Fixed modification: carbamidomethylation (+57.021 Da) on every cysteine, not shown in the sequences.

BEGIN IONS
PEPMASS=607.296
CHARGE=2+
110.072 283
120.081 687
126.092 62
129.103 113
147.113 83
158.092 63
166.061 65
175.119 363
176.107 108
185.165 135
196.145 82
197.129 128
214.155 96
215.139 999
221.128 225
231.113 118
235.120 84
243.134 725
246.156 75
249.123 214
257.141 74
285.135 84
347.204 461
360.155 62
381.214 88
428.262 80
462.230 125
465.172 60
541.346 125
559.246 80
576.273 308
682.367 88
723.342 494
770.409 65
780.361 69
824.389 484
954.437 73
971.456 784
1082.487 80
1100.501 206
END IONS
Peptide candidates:
#1 IEFTFNDTAR (99%)
Chemical formula: C54H80N14O18
Share of listed intensity explained: 76%
Cleavages seen: 9 of 9
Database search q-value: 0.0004
Stretches of unproven order: none
Labelled peaks: 175.119 [y1] | 246.156 [y2] | 347.204 [y3] | 462.230 [y4] | 576.273 [y5] | 723.342 [y6] | 824.389 [y7] | 971.456 [y8] | 1100.501 [y9] | 243.134 [b2] | 158.092 [y1-NH3] | 559.246 [y5-NH3] | 954.437 [y8-NH3] | 1082.487 [y9-H2O] | 215.139 [a2] | 221.128 [internal FT-CO] | 231.113 [internal FT-H2O] | 249.123 [internal FT] | 120.081 [imm(F)]

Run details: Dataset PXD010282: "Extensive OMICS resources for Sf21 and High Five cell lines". Organisms in this study: Spodoptera frugiperda and Trichoplusia ni. Sample conditions: strain: Sf21; material: cells; extract: tryptic peptides, high pH reversed-phase prefractionated; method: MaxQuant Andromeda peak list, HCD FTMS. Peptides were produced with trypsin as the protease. Peaks come from MaxQuant's processed lists, in which most multiply charged fragments are given as 1+.